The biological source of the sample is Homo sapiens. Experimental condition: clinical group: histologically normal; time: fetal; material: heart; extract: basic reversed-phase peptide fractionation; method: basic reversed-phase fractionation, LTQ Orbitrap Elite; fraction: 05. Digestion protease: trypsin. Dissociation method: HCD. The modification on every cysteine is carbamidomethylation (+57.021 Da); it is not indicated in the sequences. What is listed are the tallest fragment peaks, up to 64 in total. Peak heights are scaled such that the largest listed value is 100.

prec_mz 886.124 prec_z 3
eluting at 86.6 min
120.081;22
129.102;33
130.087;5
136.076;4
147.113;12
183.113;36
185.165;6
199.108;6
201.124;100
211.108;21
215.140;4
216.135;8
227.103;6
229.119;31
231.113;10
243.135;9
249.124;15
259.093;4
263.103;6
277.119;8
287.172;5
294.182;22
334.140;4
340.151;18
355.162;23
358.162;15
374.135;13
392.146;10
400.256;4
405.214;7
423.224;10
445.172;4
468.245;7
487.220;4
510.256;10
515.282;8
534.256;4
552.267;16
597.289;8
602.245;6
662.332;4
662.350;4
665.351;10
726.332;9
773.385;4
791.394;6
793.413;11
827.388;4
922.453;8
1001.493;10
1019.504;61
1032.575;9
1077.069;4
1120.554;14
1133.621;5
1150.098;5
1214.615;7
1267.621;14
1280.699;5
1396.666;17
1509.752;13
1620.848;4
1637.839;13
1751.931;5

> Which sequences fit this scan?
EVEFDASKIKIEFTPEQIEEFK
Probability: 99%

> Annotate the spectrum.
201.124 a2, 1019.504 b9, 129.102 y1-18, 229.119 b2, 355.162 int. PEQ, 294.182 y2, 120.081 immonium F, 211.108 b2-18, 340.151 b3-18, 1396.666 y11, 552.267 y4, 358.162 b3, 249.124 int. FT, 1267.621 y10, 1120.554 y9, 1637.839 b14, 374.135 int. EFD-18, 1509.752 y12, 147.113 y1, 793.413 y6, 665.351 y5, 423.224 y3, 231.113 int. FT-18, 510.256 b9^2, 392.146 int. EFD, 1001.493 b9-18, 726.332 int. PEQIEE, 243.135 int. IE, 216.135 int. SK, 597.289 int. PEQIE, 277.119 int. EF, 922.453 y7, 1214.615 y20^2, 405.214 y3-18, 468.245 int. PEQI, 199.108 int. TP, 227.103 int. PE, 263.103 int. FD, 602.245 b5-18, 1150.098 y19^2, 130.087 y1-17, 287.172 int. ASK, 215.140 int. IE-28, 534.256 y4-18, 400.256 int. ASKI, 334.140 int. FDA, 487.220 b4-18, 259.093 int. EE

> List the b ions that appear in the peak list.
b2, b3, b9 and b14.

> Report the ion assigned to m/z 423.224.
m/z 423.224 is y3: the last 3 residues (EFK), charge 1+.